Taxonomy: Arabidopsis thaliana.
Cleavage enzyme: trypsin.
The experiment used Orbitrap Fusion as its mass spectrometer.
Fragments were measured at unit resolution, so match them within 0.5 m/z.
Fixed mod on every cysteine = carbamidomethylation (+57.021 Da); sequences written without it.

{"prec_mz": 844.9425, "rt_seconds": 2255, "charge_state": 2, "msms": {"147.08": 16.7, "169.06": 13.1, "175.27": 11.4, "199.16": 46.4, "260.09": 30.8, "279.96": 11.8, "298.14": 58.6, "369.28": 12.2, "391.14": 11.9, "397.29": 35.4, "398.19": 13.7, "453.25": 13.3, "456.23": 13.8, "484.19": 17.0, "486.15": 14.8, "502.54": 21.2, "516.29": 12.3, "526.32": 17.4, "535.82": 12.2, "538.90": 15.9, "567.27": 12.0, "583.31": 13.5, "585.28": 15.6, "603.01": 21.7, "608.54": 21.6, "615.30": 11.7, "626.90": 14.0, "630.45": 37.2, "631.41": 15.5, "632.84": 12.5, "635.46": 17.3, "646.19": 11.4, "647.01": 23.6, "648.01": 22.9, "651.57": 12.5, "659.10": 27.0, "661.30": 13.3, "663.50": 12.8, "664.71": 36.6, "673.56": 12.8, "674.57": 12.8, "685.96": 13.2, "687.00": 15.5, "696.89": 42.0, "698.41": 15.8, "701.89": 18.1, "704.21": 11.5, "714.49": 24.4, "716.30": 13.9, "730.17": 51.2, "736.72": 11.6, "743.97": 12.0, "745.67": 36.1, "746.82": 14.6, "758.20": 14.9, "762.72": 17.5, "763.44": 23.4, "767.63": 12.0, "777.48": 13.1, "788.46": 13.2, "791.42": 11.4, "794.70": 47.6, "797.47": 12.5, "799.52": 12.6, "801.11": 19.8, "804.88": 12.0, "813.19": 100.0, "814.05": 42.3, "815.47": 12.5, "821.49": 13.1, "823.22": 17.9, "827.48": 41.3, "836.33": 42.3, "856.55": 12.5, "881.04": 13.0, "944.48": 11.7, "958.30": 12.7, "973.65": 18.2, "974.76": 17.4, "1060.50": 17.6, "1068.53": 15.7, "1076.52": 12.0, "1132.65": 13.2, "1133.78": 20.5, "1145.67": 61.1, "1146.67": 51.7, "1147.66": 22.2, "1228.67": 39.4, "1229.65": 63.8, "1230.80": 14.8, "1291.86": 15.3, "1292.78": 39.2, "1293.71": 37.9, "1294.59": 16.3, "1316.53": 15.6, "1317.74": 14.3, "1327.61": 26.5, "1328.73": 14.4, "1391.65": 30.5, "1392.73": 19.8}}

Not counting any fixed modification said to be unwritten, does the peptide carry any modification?
Yes. Modification(s): oxidation on M5.

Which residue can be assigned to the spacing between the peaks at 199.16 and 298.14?
Observed difference: 98.98. Matching residue: valine (V). Residue mass: 99.07.

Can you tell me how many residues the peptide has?
15 residues long.

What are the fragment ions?
y1 = 147.08; b2 = 199.16; y2 = 260.09; b3 = 298.14; a4 = 369.28; b4 = 397.29; y4 = 502.54; a5 = 516.29; b5-H2O = 526.32; b6-H2O = 583.31; y5 = 630.45; y5 iso1 = 631.41; y11++ = 647.01; b7-H2O = 698.41; b7 = 716.30; y6 = 745.67; y6 iso1 = 746.82; y14++ = 794.70; b8-H2O or y7-NH3 = 827.48; precursor-H2O++ = 836.33; b9 = 944.48; y8 = 973.65; y10 = 1145.67; y10 iso1 = 1146.67; y11 = 1292.78; y11 iso1 = 1293.71; b12 = 1316.53; y12 = 1391.65; y12 iso1 = 1392.73

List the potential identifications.
TPVVM[Oxidation]GDEVDKEILK (prob. 0.99)

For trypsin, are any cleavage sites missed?
1, located after K11.

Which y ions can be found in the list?
y1, y2, y4, y5, y6, y8, y10, y11, y12 and y14.